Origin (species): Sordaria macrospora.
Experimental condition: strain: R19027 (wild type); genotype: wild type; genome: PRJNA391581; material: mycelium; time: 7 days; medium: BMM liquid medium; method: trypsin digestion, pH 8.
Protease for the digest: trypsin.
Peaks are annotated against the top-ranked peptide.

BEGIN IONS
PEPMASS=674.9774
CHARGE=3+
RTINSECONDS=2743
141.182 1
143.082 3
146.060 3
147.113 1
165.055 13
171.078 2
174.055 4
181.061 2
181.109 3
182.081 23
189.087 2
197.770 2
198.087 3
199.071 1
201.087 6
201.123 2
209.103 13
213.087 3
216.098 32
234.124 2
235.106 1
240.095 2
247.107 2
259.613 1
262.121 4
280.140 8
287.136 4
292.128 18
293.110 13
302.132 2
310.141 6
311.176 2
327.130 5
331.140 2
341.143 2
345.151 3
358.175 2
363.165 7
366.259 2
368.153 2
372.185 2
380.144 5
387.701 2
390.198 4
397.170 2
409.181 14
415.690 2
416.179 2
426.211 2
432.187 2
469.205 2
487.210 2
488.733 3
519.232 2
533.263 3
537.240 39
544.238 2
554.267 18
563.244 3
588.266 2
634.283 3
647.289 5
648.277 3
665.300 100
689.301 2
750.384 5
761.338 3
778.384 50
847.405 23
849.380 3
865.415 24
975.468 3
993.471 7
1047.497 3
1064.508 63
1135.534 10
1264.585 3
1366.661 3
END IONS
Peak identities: 182.081 -> y1+ +Y, 310.141 -> y2+ +Q, 397.170 -> y3+ +S, 544.238 -> y4+ +F, 209.103 -> b2+ +HA, 280.140 -> b3+ +A, 409.181 -> b4+ +E, 537.240 -> b5+ +Q, 665.300 -> b6+ +Q, 778.384 -> b7+ +L, 865.415 -> b8+ +S, 993.471 -> b9+ +Q, 1064.508 -> b10+ +A, 1135.534 -> b11+ +A, 1264.585 -> b12+ +E, 292.128 -> y2-H2O+, 293.110 -> y2-NH3+, 380.144 -> y3-NH3+, 519.232 -> b5-H2O+, 647.289 -> b6-H2O+, 648.277 -> b6-NH3+, 847.405 -> b8-H2O+, 975.468 -> b9-H2O+, 488.733 -> b9-NH3++, 181.109 -> a2+, 750.384 -> a7+, 143.082 -> int(AA), 198.087 -> int(SQ-H2O), 201.087 -> int(AE), 201.123 -> int(LS), 216.098 -> int(SQ), 235.106 -> int(FS), 287.136 -> int(SQA), 302.132 -> int(AET), 363.165 -> int(TNF), 416.179 -> int(AETN)
Putative IDs:
1. HAAEQQLSQAAETNFSQY (confidence 99%)
Calculated monoisotopic mass: 2021.9079 Da; Precursor mass error: +1.2 ppm; Bond coverage: 15 of 17; Order not shown by the fragments: H1-A2, T13-N14